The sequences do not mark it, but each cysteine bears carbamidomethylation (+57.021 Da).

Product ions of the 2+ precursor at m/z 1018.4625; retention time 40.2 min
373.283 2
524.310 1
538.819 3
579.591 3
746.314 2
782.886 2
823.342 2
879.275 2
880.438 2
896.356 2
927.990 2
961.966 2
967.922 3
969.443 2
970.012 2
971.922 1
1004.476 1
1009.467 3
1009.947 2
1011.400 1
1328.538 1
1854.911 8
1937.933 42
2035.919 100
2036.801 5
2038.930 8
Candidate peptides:
1. T[+79.9663]PPEDCEGPFRPAEILK (tentative)
Precursor neutral mass: 2034.910 Da
Peaks accounted for: 373.283: y3, 1009.467: precursor-H2O^2+, 1009.947: precursor-NH3^2+, 1854.911: y16, 2035.919: precursor

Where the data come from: Sample: Homo sapiens. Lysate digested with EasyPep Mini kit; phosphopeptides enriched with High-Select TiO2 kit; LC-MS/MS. Sample conditions: strain: HEK293T; material: cell lysate; extract: TiO2 phosphopeptide enrichment. The peptides come from proteins digested with trypsin.